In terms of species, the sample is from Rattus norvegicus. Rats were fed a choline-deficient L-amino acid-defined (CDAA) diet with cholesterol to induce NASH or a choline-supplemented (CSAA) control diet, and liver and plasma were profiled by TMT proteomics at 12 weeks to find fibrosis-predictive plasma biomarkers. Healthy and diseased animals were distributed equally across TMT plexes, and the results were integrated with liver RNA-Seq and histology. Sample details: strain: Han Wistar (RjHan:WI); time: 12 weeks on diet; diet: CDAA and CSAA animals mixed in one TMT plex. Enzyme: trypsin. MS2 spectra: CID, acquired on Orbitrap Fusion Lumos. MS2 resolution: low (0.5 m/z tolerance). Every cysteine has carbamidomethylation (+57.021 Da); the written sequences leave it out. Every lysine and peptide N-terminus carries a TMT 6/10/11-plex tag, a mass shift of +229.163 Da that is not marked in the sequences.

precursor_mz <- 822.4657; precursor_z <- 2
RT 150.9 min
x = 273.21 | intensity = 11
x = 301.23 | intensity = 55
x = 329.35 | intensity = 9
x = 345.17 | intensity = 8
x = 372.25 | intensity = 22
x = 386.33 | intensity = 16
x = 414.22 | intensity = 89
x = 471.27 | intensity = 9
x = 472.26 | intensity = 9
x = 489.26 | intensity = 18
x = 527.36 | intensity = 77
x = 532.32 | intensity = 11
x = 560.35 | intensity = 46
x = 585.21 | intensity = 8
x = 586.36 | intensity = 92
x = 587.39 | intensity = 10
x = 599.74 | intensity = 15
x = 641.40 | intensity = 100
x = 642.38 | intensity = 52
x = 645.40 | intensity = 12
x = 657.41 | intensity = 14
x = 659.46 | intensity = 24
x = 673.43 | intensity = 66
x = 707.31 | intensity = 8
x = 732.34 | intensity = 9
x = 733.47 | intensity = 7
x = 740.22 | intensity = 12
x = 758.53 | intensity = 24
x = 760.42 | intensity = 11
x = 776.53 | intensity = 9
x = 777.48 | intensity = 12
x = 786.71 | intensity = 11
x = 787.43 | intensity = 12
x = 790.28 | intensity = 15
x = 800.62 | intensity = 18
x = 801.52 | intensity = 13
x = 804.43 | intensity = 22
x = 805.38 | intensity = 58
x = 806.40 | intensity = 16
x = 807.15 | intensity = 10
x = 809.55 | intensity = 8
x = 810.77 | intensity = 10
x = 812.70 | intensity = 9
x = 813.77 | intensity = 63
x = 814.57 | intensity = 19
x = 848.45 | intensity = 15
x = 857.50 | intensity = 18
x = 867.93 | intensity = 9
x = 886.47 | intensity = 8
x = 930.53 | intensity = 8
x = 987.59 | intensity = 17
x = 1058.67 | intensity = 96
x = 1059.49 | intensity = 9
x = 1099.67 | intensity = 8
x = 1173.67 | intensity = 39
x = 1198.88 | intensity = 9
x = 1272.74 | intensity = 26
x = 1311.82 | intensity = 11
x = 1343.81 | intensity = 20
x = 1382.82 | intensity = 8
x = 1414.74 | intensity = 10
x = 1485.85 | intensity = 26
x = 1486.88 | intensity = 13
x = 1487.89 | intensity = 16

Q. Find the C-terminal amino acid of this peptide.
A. R, that is, arginine.

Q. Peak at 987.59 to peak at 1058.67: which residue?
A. The gap comes to 71.08. The residue that fits is alanine (A), residue mass 71.04.

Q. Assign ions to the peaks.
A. 673.43 = y6; 787.43 = y7 +N; 886.47 = y8 +V; 987.59 = y9 +T; 1058.67 = y10 +A; 1173.67 = y11 +D; 1272.74 = y12 +V; 1343.81 = y13 +A; 301.23 = b1 +A; 372.25 = b2 +A; 471.27 = b3 +V; 586.36 = b4 +D; 657.41 = b5 +A; 758.53 = b6 +T; 857.50 = b7 +V; 1099.67 = b9 +NQ; 1311.82 = b11 +VL; 1382.82 = b12 +A; 527.36 = y5-H2O; 273.21 = a1; 813.77 = prec-H2O++; 1059.49 = y10 isotope

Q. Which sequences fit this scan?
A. AAVDATVNQVLASR (99%)

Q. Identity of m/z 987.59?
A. m/z 987.59 = y9; the last 9 residues (TVNQVLASR), charge 1+.

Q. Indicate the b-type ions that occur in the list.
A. b1, b2, b3, b4, b5, b6, b7, b9, b11 and b12.

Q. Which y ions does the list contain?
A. y6, y7, y8, y9, y10, y11, y12 and y13.

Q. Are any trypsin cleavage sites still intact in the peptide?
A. No missed cleavages.